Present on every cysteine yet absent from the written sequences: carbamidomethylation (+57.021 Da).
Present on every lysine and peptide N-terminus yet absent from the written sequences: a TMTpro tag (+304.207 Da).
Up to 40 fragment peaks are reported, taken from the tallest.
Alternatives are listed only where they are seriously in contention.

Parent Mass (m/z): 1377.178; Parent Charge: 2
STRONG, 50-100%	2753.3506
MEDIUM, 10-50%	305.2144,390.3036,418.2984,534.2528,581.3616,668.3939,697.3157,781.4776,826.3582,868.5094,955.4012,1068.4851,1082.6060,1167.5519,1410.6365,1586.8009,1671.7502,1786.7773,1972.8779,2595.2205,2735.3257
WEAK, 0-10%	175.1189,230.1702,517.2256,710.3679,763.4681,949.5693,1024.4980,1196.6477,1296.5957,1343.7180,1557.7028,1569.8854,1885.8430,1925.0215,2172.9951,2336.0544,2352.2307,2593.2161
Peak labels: y1 = 175.1189, y4 = 534.2528, y5 = 697.3157, y6 = 826.3582, y7 = 955.4012, y8 = 1068.4851, y9 = 1167.5519, y10 = 1296.5957, y11 = 1410.6365, y12 = 1557.7028, y13 = 1671.7502, y14 = 1786.7773, y15 = 1885.8430, y16 = 1972.8779, y18 = 2172.9951, y19 = 2336.0544, b1 = 418.2984, b2 = 581.3616, b3 = 668.3939, b4 = 781.4776, b5 = 868.5094, b7 = 1082.6060, b8 = 1196.6477, b9 = 1343.7180, b11 = 1586.8009, y4-17 = 517.2256, b4-18 = 763.4681, b6-18 = 949.5693, a1 = 390.3036, precursor = 2753.3506, tag ion = 305.2144
Leading candidate: LYSLSVDNFNEVLEEYPMMR
Estimated probability: 99%
Other contenders: none in contention
Elemental formula: C117[13C]7H190N26[15N]2O38S2 | Intensity explained: 87% | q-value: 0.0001 | Order not fixed by the main ion series: P17-M19

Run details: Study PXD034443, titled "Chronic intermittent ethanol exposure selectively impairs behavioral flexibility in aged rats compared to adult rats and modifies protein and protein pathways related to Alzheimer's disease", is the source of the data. In terms of species, the sample is from Rattus norvegicus. Sample details: material: hippocampus; time: aged (70 weeks old at start); tmt mix: ethanol gavage and water gavage rats; fraction: 3. Proteins were subjected to digestion with trypsin. Tandem mass spectra were obtained on Q Exactive HF.